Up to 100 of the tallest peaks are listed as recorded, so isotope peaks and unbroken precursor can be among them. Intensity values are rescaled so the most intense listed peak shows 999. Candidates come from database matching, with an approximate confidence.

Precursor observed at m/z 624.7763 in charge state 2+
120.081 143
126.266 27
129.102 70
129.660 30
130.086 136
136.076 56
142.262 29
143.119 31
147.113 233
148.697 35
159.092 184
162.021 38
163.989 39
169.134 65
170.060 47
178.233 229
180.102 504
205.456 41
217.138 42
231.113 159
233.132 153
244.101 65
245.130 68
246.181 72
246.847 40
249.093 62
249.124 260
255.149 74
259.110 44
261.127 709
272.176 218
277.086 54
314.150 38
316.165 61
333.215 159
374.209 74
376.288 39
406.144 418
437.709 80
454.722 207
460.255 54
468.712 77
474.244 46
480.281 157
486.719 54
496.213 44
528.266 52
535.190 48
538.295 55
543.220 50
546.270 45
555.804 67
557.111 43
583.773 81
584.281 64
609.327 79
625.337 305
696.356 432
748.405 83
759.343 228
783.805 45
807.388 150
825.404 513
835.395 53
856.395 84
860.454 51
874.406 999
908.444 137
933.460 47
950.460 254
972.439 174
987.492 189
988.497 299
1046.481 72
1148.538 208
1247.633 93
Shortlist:
* EFM[Oxidation]ESEFSVK (99%)
Mass error: +0.0 ppm; Matched intensity: 32%; Backbone bonds with an ion: 8 of 9; Species: Trichoplusia ni; Precursor neutral mass: 1247.538 Da; Order taken from the database: E1-F2
Peak identities: 120.081 (imm(F)) | 129.102 (y1-H2O) | 130.086 (y1-NH3) | 147.113 (y1) | 246.181 (y2) | 249.124 (a2) | 259.110 (b2-H2O) | 333.215 (y3) | 406.144 (b3-H2O) | 454.722 (y8-CH4SO^2) | 480.281 (y4) | 486.719 (y8^2) | 535.190 (b4-H2O) | 609.327 (y5) | 696.356 (y6) | 807.388 (y7-H2O) | 825.404 (y7) | 972.439 (y8)

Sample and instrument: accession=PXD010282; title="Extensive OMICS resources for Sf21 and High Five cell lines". Species in the dataset: Spodoptera frugiperda and Trichoplusia ni. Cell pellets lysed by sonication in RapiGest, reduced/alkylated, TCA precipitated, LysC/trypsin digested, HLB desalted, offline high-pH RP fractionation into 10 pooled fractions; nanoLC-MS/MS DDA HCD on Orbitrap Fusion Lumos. Experimental condition: strain: High Five; material: cells; extract: tryptic peptides, high pH reversed-phase prefractionated; method: MaxQuant Andromeda peak list, HCD FTMS. The digest was prepared with trypsin. These are deconvoluted peaks, so an ion of higher charge, the precursor included, can appear at its 1+ m/z.